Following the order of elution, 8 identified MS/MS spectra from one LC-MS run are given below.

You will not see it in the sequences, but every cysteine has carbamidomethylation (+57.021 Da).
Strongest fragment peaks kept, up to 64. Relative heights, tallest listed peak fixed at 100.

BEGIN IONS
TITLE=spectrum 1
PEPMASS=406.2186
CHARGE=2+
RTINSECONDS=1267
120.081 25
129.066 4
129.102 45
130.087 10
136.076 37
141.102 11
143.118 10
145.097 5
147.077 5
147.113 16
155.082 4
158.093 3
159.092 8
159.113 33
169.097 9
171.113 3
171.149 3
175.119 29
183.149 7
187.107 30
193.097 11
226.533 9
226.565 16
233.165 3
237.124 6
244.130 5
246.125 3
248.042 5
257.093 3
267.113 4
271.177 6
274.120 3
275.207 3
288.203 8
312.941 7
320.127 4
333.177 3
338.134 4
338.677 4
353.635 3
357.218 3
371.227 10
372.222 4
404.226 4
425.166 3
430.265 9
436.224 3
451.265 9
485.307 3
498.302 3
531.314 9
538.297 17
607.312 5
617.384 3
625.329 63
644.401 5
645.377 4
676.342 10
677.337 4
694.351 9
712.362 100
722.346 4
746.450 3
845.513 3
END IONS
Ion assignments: imm(Y) 136.08, y(1)-NH3 158.09, a(2) 159.11, b(2)-H2O 169.10, y(1) 175.12, b(2) 187.11, y(2)-NH3 271.18, y(2) 288.20, int SSY 338.13, int SSSY 425.17, y(3) 451.27, y(4) 538.30, y(5) 625.33, y(6)-H2O 694.35, y(6) 712.36
Best match: VSSSYIR
Confidence in the match: 0.99
Mass error: -1.1 ppm; Bonds covered: 6 of 6

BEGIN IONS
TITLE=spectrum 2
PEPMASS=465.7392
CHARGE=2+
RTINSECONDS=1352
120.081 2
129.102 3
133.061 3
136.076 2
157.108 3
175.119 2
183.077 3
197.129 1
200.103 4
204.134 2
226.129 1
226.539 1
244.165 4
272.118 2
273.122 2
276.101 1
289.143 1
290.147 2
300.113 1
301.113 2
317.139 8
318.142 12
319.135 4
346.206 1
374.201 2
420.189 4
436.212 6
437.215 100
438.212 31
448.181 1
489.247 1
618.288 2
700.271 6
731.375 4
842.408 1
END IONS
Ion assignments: y(1)-H2O 129.10, b(2)-NH3 183.08, b(2) 200.10, y(2) 244.17, y(4) 489.25, y(5) 618.29, y(6) 731.38, y(7)-NH3 842.41
Best match: AQIEMNPK
Confidence in the match: 0.90
Mass error: -0.2 ppm; Bonds covered: 4 of 7

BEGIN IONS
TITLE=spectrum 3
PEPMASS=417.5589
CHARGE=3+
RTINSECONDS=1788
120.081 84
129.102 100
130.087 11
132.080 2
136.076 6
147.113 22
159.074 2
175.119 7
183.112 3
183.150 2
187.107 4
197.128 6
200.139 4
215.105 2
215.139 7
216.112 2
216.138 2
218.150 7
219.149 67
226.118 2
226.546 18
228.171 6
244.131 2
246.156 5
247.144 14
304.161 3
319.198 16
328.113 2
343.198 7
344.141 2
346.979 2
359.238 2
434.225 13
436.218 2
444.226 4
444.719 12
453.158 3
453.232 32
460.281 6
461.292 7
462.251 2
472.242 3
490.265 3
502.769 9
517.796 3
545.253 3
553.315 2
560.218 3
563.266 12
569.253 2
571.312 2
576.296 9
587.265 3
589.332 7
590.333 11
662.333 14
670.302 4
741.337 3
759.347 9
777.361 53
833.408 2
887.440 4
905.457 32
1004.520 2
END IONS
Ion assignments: imm(F) 120.08, y(1)-H2O 129.10, y(1)-NH3 130.09, y(1) 147.11, y(2)-H2O 200.14, y(2) 218.15, a(2) 219.15, int VK 228.17, b(2) 247.14, y(3) 319.20, int VKD 343.20, y(4) 434.23, y(8)-H2O^2 444.23, y(8)-NH3^2 444.72, y(8)^2 453.23, int KDVE 472.24, int FVKD 490.27, y(9)^2 502.77, y(5)-H2O 545.25, y(5) 563.27, y(10)^2 576.30, b(5) 589.33, y(6) 662.33, y(7)-H2O 759.35, y(7) 777.36, y(8)-H2O 887.44, y(8) 905.46, y(9) 1004.52
Best match: VFVKDVEDTAK
Confidence in the match: 0.99
Mass error: -0.4 ppm; Bonds covered: 10 of 10

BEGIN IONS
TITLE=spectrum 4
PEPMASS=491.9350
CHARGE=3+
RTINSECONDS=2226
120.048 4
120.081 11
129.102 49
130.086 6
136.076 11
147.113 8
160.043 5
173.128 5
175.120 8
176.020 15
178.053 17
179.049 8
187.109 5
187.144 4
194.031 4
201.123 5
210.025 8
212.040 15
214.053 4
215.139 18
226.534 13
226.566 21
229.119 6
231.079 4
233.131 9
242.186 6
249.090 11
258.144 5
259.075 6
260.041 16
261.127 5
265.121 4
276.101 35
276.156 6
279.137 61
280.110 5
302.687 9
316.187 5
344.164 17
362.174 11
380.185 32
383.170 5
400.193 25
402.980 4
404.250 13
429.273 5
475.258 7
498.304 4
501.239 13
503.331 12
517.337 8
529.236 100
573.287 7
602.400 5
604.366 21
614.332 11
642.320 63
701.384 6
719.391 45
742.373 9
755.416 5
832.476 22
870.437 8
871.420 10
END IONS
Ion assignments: y(1)-H2O 129.10, y(1)-NH3 130.09, y(1) 147.11, y(2)-H2O 258.14, b(4)^2 265.12, y(2) 276.16, y(5)^2 302.69, b(3)-NH3 383.17, b(3) 400.19, y(3) 404.25, a(4) 501.24, y(4) 517.34, b(4) 529.24, y(5) 604.37, b(5) 642.32, y(6)-H2O 701.38, y(6) 719.39, y(7) 832.48, b(7) 870.44
Best match: RQDEILDSLKEK
Confidence in the match: 0.99
Mass error: -0.2 ppm; Bonds covered: 9 of 11

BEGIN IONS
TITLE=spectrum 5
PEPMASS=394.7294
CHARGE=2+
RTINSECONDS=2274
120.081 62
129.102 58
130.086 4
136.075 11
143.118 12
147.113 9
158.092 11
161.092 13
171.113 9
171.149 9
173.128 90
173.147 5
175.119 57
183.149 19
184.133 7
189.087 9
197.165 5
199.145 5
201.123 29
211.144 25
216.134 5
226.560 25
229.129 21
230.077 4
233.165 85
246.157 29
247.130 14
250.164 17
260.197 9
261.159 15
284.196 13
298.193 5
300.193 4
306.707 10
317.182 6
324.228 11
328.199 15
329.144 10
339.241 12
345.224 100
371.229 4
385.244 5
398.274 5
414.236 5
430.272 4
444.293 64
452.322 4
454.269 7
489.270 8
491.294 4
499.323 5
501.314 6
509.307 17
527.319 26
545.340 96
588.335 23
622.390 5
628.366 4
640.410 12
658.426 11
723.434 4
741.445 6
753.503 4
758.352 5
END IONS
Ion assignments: y(1)-H2O 129.10, y(1)-NH3 130.09, y(1) 147.11, a(2) 173.13, b(2) 201.12, y(2) 260.20, b(3) 300.19, b(4) 414.24, y(4) 489.27, y(5) 588.34
Best match: SLVNDLK
Confidence in the match: 0.95
Mass error: +0.4 ppm; Bonds covered: 5 of 6

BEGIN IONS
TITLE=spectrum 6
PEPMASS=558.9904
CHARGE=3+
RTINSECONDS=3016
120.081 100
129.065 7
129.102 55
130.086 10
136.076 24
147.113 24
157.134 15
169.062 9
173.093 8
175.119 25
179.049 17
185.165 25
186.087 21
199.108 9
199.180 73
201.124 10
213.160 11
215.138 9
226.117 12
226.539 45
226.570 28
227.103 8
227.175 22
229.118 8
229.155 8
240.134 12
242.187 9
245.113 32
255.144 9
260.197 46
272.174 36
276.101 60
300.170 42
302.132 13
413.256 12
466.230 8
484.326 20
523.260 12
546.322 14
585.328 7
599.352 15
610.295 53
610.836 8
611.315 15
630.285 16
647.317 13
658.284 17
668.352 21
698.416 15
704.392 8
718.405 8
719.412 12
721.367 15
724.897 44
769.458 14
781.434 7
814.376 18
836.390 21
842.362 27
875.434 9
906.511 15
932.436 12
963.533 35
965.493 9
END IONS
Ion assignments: y(1) 175.12, a(2) 199.18, b(2) 227.18, y(2)-NH3 255.14, y(2) 272.17, y(4) 484.33, y(10)^2 546.32, y(5) 599.35, y(11)^2 610.84, y(12)^2 668.35, y(6) 698.42, y(13)^2 724.90, b(7) 769.46, y(14)^2 781.43, b(8) 906.51, y(9) 963.53
Best match: IILDEKGHAVDIVPR
Confidence in the match: 0.99
Mass error: +1.7 ppm; Bonds covered: 13 of 14

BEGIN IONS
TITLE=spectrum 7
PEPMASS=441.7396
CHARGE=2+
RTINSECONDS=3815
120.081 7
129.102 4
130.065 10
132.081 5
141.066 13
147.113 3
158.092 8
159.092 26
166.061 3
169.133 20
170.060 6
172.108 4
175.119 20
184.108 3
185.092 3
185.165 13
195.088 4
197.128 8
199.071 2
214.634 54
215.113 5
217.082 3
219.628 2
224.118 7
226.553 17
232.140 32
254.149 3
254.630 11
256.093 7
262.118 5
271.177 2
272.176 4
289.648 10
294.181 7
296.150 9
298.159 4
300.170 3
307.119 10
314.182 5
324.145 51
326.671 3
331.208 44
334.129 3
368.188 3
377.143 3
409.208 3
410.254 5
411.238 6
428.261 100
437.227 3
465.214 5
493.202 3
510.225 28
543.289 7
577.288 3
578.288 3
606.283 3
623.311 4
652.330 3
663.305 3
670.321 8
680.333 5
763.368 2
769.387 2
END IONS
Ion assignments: imm(F) 120.08, y(1)-H2O 129.10, y(1) 147.11, a(2) 185.17, y(2) 294.18, y(3) 409.21, y(5) 670.32, y(6) 769.39
Best match: LVNFDFK
Confidence in the match: 0.90
Mass error: -0.1 ppm; Bonds covered: 5 of 6
Probable co-eluting peptide: WHWLGTDPVGR (3+), giving y(1) 175.12, y(2) 232.14, b(2) 324.15, y(3) 331.21, y(4) 428.26, b(3) 510.23, y(5) 543.29, b(4) 623.31, b(5) 680.33

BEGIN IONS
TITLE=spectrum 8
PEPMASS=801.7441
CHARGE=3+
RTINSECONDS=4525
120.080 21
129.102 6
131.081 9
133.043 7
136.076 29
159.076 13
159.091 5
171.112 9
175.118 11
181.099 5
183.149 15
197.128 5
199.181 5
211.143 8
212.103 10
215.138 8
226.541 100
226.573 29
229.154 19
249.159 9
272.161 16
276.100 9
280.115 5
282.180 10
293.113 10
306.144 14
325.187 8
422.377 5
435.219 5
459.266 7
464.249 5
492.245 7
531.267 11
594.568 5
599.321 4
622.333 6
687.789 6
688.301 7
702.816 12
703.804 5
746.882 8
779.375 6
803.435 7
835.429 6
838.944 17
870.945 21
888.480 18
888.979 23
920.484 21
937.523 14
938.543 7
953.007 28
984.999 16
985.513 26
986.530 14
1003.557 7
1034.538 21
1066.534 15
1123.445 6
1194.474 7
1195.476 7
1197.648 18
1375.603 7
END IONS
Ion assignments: a(2) 131.08, imm(Y) 136.08, b(2) 159.08, y(1) 175.12, b(3) 272.16, b(4) 435.22, y(5) 459.27, y(6) 622.33, y(15)^2 835.43, y(16)-CH4SO^2 838.94, y(16)^2 870.95, y(17)-CH4SO^2 888.48, y(17)-CH4SO^2 M+1 888.98, y(17)^2 920.48, y(18)-CH4SO^2 953.01, y(18)^2 985.00, b(9)-NH3 986.53, b(9) 1003.56, y(19)-CH4SO^2 1034.54, y(19)^2 1066.53
Best match: SALYEVALRPQM[+15.9949]GSYVYGLGGR
Confidence in the match: 0.90
Mass error: +2.2 ppm; Bonds covered: 10 of 21

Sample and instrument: Sample species: Fervidobacterium changbaicum. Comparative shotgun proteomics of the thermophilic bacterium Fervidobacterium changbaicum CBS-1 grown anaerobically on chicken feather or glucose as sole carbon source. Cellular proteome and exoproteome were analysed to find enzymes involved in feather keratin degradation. The sample: strain: CBS-1; genome: CP026721. Enzymatic digestion was performed using trypsin. MS/MS acquired on Orbitrap Exploris 480.